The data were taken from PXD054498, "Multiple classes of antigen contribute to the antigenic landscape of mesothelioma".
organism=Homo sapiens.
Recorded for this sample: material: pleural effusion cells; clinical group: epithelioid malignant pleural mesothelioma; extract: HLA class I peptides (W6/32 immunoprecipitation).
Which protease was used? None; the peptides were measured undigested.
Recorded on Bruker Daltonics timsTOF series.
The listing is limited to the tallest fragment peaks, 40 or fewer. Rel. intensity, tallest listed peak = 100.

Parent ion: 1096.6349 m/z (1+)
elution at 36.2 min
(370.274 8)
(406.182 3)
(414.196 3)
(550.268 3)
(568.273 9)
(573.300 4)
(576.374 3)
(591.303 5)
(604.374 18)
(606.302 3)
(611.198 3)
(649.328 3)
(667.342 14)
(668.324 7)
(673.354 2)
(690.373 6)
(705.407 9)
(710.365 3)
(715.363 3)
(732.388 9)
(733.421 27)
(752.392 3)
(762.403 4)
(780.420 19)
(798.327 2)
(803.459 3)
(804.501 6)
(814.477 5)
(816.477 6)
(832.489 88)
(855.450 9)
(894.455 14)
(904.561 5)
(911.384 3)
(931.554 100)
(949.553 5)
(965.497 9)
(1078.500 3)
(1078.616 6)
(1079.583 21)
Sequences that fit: {"KIKSFEVVF": "99%"}
Chemical formula: C54H85N11O13 | Calculated mass: 1095.6328 Da | Intensity explained: 64% | Cleavages seen: 6 of 8 | From protein: Thioredoxin-interacting protein (TXNIP, Q9H3M7) | Location: 6-14 | Observed mass: 1095.628 Da | Order not shown by the fragments: K1-I2, S4-F5
Identified fragments: 370.274 (b3), 576.374 (a5), 604.374 (b5), 733.421 (b6), 804.501 (a7), 814.477 (b7-H2O), 832.489 (b7), 855.450 (y7), 931.554 (b8), 1078.616 (p-H2O), 1079.583 (p-NH3)